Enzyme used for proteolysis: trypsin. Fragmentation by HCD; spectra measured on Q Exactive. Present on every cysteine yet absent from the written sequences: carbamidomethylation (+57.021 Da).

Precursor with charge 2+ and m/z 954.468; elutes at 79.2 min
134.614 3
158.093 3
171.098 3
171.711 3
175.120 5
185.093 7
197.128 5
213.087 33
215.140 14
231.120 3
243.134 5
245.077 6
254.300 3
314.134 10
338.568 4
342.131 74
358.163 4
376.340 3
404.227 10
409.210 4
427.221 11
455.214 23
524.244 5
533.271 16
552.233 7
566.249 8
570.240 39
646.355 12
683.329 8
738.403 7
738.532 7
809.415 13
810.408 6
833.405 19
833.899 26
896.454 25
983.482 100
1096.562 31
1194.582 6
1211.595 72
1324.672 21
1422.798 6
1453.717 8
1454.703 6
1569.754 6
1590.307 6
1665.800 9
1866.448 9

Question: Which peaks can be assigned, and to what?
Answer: 175.12 (y1); 404.23 (y3); 533.27 (y4); 646.36 (y5); 809.42 (y6); 896.45 (y7); 983.48 (y8); 1096.56 (y9); 1211.60 (y10); 1324.67 (y11); 1453.72 (y12); 1665.80 (y14); 833.41 (y14++); 243.13 (b2); 455.21 (b4); 158.09 (y1-NH3); 1194.58 (y10-NH3); 566.25 (b5-H2O); 215.14 (a2); 427.22 (a4); 185.09 (int. PD-CO); 213.09 (int. PD); 245.08 (int. DE); 342.13 (int. PDE); 358.16 (int. DEI); 570.24 (int. PDEID); 683.33 (int. PDEIDI)

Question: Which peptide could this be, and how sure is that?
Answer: ELPDEIDISSYIEQTR
Conf.: 0.99
Other possibilities: -